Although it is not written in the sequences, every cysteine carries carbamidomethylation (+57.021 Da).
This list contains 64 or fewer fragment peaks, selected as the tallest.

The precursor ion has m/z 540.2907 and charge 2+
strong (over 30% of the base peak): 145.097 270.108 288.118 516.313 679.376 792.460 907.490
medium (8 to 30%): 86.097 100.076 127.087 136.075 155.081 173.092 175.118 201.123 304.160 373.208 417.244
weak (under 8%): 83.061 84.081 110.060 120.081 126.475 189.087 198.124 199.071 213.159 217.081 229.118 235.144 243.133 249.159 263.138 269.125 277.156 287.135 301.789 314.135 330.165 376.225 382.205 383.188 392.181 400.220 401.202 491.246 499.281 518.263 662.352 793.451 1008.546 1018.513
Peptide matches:
  ATDLYVLER - 99%
Calculated monoisotopic mass: 1078.5659 Da | Error: +0.9 ppm | Intensity explained: 91% | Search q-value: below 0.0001 | Protein: EKC/KEOPS complex subunit BUD32 (SMACR_06510, A0A8S8ZGG4) | Position in protein: 311-319 | Organism: Sordaria macrospora | Precursor neutral mass: 1078.567 Da
Matched peaks: [(679.38, "y5+"), (516.31, "y4+"), (907.49, "y7+"), (288.12, "b3+"), (270.11, "b3-H2O+"), (792.46, "y6+"), (145.10, "a2+"), (417.24, "y3+"), (173.09, "b2+"), (86.10, "imm L/I"), (155.08, "b2-H2O+"), (175.12, "y1+"), (201.12, "internal DL-CO"), (373.21, "a4+"), (136.08, "imm Y"), (304.16, "y2+"), (401.20, "b4+"), (217.08, "internal TD"), (400.22, "y3-NH3+"), (330.17, "internal TDL"), (491.25, "internal DLYV"), (229.12, "internal DL"), (263.14, "internal YV"), (249.16, "internal LY-CO"), (287.14, "y2-NH3+"), (277.16, "internal LY"), (392.18, "internal DLY"), (189.09, "internal TD-CO"), (243.13, "internal LE"), (662.35, "y5-NH3+"), (213.16, "internal VL"), (376.23, "internal LYV"), (235.14, "internal YV-CO"), (199.07, "internal TD-H2O"), (383.19, "b4-H2O+")]

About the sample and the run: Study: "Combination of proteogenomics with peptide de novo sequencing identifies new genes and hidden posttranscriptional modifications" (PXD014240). The sample was obtained from Sordaria macrospora. Sample details: strain: R19027 (wild type); genotype: wild type; genome: PRJNA391581; material: mycelium; time: 7 days; medium: BMM liquid medium; method: trypsin digestion, pH 8. The peptides result from digestion with trypsin.